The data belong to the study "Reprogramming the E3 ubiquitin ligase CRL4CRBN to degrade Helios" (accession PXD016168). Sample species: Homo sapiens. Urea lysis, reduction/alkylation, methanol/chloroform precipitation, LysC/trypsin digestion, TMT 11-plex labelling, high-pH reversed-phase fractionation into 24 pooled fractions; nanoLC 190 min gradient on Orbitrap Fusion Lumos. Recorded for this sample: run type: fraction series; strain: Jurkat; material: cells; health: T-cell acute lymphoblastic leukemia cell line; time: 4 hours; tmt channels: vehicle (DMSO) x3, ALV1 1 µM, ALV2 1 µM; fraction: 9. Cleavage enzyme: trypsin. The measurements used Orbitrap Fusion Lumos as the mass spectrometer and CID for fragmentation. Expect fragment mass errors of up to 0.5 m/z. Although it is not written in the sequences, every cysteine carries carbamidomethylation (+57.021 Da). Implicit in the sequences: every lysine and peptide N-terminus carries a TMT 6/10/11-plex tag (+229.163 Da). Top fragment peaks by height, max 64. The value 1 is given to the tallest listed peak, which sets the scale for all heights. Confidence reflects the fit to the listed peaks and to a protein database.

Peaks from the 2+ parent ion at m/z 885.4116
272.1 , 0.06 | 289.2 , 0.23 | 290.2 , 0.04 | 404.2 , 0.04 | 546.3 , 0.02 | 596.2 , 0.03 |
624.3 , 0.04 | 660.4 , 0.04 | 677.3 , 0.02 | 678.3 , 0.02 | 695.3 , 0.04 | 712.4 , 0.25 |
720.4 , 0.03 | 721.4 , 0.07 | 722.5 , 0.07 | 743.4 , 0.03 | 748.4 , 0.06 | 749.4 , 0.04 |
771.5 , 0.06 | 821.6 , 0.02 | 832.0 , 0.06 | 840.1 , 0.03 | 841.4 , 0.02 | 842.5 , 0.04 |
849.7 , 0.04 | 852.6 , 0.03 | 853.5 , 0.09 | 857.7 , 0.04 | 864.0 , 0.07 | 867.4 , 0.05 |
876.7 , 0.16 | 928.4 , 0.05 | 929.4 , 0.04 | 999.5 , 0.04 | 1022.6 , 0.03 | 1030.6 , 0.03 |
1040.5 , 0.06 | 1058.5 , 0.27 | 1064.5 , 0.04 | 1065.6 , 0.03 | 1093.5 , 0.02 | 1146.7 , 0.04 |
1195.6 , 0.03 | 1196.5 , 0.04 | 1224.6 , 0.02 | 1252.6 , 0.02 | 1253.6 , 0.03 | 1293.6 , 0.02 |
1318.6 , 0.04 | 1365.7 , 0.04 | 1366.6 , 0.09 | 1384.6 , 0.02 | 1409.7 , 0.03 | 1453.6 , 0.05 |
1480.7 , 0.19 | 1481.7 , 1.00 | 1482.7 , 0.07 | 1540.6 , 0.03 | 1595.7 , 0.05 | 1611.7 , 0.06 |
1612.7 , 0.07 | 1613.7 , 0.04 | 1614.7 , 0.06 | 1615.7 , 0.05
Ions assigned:
mz,ion
712.4,y5
841.4,y6 +E
928.4,y7 +S
999.5,y8 +A
1146.7,y9 +F
1293.6,y10 +F
1453.6,y11 +C
624.3,b3 +SCF
771.5,b4 +F
842.5,b5 +A
929.4,b6 +S
1058.5,b7 +E
1318.6,b9 +PY
1481.7,b10 +Y
1595.7,b11 +N
272.1,y2-NH3
695.3,y5-NH3
1040.5,b7-H2O
743.4,a4
1030.6,a7
289.2,y2 or a1
876.7,parent-H2O++
1482.7,b10 M+1
Peptide call: SCFFASEPYYNR
Reliability: high, 99%
Molecular formula: C78[13C]4H113N18[15N]O23S | Monoisotopic mass: 1768.8082 Da | Error: +0.3 ppm | Backbone bonds with an ion: 10 of 11 | Protein match: Isoform Sp100-C of Nuclear autoantigen Sp-100 (SP100, P23497-4) | Position in protein: 792-803 | Taxon: Homo sapiens | Order taken from the database: P8-Y9